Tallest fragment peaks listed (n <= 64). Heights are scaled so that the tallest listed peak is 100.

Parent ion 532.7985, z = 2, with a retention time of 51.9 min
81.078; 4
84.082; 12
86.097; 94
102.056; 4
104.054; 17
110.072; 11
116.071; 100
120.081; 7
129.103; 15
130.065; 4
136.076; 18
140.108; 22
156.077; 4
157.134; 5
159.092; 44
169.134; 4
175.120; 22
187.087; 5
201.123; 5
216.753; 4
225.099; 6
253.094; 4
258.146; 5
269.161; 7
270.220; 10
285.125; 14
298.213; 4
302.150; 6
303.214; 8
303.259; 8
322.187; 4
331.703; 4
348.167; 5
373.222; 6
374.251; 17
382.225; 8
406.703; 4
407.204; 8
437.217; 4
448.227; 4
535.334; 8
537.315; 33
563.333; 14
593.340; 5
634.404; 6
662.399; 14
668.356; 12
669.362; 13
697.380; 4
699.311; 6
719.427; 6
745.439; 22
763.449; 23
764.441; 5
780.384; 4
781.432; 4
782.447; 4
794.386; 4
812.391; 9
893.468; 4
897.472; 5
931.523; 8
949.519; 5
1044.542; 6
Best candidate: K[Propionyl]IQHVTWP (confidence 65%)
Precursor neutral mass: 1063.582 Da
Matched peaks:
86.097 L/I immonium
110.072 H immonium
116.071 y1
157.134 a1
159.092 W immonium
201.123 internal VT
270.220 a2
298.213 b2
302.150 y2
331.703 b5++
373.222 b6-H2O++
382.225 b6++
535.334 a4
563.333 b4
634.404 a5
662.399 b5
745.439 b6-H2O
763.449 b6
931.523 b7-H2O
949.519 b7

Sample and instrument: Sample origin: Homo sapiens. Sample details: strain: U2OS; material: cells (histone gel bands from total extract). Peptides were generated by digestion with trypsin. The spectra come from Q Exactive HF, and fragmentation was by HCD.